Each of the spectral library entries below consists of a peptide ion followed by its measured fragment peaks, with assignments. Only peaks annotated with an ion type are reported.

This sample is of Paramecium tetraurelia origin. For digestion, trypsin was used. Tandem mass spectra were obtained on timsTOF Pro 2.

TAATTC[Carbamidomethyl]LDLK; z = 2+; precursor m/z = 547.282
84.081 = 15 "K-NH3 immonium"
86.097 = 27 "L/I immonium"
129.102 = 15 "y1-H2O"
145.097 = 100 "a2"
147.112 = 8 "y1"
173.092 = 75 "b2"
244.129 = 16 "b3"
260.196 = 24 "y2"
749.383 = 30 "y6"
850.427 = 30 "y7"
921.472 = 63 "y8"
992.503 = 9 "y9"
Assignment confidence: confident, 99%

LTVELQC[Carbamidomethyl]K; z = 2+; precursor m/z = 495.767
72.081 = 36 "V immonium"
74.060 = 3 "T immonium"
84.045 = 6 "E-H2O immonium"
84.081 = 10 "K-NH3 immonium"
86.097 = 100 "L/I immonium"
101.071 = 6 "Q immonium"
102.055 = 3 "E immonium"
129.102 = 15 "y1-H2O"
130.086 = 5 "y1-NH3"
147.112 = 14 "y1"
173.127 = 13 "TV-CO internal"
183.112 = 3 "TV-H2O internal"
187.144 = 29 "a2"
197.128 = 14 "b2-H2O"
201.122 = 18 "TV internal"
215.138 = 22 "b2"
229.117 = 6 "VE internal"
296.195 = 4 "b3-H2O"
307.141 = 22 "y2"
418.174 = 6 "y3-NH3"
435.199 = 4 "y3"
548.284 = 26 "y4"
659.312 = 5 "y5-H2O"
677.326 = 33 "y5"
776.392 = 48 "y6"
877.436 = 10 "y7"
Assignment confidence: confident, 99%